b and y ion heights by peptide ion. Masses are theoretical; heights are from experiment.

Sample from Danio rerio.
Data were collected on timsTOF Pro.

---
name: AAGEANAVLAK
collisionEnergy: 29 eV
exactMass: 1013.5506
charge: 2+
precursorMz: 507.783
productMz: [143.08, 200.10, 218.15, 329.15, 331.23, 400.18, 430.30, 501.34, 514.23, 585.26, 615.38, 684.33, 686.42, 797.42, 815.46, 872.48, 943.52]
intensity: [56.0, 36.0, 64.0, 89.0, 100.0, 10.0, 84.0, 71.0, 44.0, 23.0, 84.0, 42.0, 79.0, 30.0, 42.0, 34.0, 33.0]
label: ["b2", "b3", "y2", "b4", "y3", "b5", "y4", "y5", "b6", "b7", "y6", "b8", "y7", "b9", "y8", "y9", "y10"]

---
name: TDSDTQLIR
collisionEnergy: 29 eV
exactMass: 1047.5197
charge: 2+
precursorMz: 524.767
productMz: [288.20, 401.29, 419.14, 529.35, 630.39, 745.42, 832.45, 947.48]
intensity: [75.0, 72.4, 14.5, 89.5, 59.2, 100.0, 82.9, 14.5]
label: ["y2", "y3", "b4", "y4", "y5", "y6", "y7", "y8"]

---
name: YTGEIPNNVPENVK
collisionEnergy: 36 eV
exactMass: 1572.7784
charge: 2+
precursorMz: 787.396
productMz: [246.18, 265.12, 322.14, 360.22, 451.18, 489.27, 564.27, 586.32, 661.32, 685.39, 775.36, 799.43, 913.47, 988.47, 1010.53, 1123.61, 1309.67, 1410.72]
intensity: [10.5, 25.1, 18.7, 25.6, 93.2, 11.0, 30.1, 100.0, 8.7, 34.3, 13.2, 4.6, 16.4, 14.2, 45.2, 4.6, 11.4, 12.8]
label: ["y2", "b2", "b3", "y3", "b4", "y4", "b5", "y5", "b6", "y6", "b7", "y7", "y8", "b9", "y9", "y10", "y12", "y13"]